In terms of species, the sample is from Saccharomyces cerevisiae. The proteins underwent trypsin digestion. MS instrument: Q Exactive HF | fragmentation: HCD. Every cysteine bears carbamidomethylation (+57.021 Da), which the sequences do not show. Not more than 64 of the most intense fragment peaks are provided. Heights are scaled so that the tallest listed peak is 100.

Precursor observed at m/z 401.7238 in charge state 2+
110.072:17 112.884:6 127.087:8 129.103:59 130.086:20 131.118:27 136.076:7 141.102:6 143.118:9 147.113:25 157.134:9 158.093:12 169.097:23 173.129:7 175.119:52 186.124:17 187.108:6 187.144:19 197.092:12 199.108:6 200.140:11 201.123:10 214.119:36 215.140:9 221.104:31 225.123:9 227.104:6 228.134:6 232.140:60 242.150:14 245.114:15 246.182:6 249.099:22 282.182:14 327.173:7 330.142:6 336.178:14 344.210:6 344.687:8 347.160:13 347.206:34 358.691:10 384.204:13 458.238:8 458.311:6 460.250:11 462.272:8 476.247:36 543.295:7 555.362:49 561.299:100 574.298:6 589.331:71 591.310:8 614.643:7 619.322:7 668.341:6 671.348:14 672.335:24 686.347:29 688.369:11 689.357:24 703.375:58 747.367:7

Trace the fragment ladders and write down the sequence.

The precursor m/z of 401.7238 at charge 2+ translates to a neutral mass of 801.433 Da.

Reading the y ions from the C-terminus, with water plus a proton (19.018) as the start:
y1 175.119: +156.101 = R
y3 347.206: +172.087 = a gap that could be A + T
y4 476.247: +129.041 = E
y5 589.331: +113.084 = L/I
y6 703.375: +114.044 = N
Delta (MH+ - last y): 99.07 = V

Together the steps give VNLE{172.087}R, with each open stretch written as its mass. Each L may be isoleucine.

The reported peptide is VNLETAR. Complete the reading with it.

TA weighs 172.085, for the gap of 172.087.
Calculated mass 801.434 Da; observed 801.433 Da.

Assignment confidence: almost certain
Peak annotations: y1-17 (158.093); y1 (175.119); a2 (186.124); b2-17 (197.092); b2 (214.119); y3 (347.206); y4-18 (458.238); y4 (476.247); y5 (589.331); y6-17 (686.347); y6 (703.375)